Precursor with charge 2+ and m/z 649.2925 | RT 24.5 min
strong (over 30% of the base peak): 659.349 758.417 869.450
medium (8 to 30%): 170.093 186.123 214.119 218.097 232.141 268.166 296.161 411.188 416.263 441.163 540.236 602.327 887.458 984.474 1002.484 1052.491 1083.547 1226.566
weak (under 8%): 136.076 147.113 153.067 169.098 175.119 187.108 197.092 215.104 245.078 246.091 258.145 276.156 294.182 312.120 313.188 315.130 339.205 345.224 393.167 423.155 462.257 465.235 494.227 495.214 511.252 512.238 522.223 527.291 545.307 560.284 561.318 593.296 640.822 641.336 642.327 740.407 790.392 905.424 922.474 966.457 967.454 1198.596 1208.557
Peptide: NMFDNDVSVEK [90%]
PTMs: none
Precursor mass error: +3.7 ppm
Share of listed intensity explained: 10%
Residues whose order the peaks leave open: N1-M2, N5-V7, S8-V9
Annotated peaks: 147.113 y1, 218.097 a2, 246.091 b2, 258.145 y2-H2O, 276.156 y2, 462.257 y4, 790.392 y7, 905.424 y8, 1052.491 y9

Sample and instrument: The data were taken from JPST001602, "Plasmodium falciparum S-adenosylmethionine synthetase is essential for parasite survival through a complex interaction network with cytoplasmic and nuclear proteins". Sample conditions: organism: Plasmodium falciparum; strain: NF54; extract: streptavidin pull-down of biotinylated proteins; method: nanoLC-MS/MS Orbitrap Exploris 480 DDA positive mode. The protease here was trypsin. These are HCD spectra.